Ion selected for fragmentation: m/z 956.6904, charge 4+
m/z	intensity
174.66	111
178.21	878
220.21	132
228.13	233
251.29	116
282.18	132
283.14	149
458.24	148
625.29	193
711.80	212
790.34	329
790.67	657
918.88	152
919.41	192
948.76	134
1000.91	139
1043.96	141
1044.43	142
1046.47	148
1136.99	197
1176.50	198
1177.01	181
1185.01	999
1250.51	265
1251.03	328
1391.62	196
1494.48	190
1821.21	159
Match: LNVC[Carbamidomethyl]VSK[GG]QPAIMPGQSYGLEDGSC[Carbamidomethyl]SYKDFSESR
How sure: tentative
Annotated peaks: b2 = 228.13, int. PAI = 282.18, int. PGQ = 283.14, b7^2 = 458.24, y5 = 625.29, y12^2 = 711.80, y21^3 = 790.34, y21^3 iso1 = 790.67, y16^2 = 918.88, y21-NH3^2 = 1176.50, y21^2 = 1185.01, y22^2 = 1250.51

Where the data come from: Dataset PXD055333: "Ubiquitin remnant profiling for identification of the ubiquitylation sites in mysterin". The sample derives from Homo sapiens. Experimental condition: strain: HEK293T; material: cells; genotype: mysterin ATPase mutant (K2426A/K2775A) overexpression; extract: K-ε-GG ubiquitin remnant peptide enrichment. Protease: trypsin. Acquired on Orbitrap Fusion Lumos with HCD.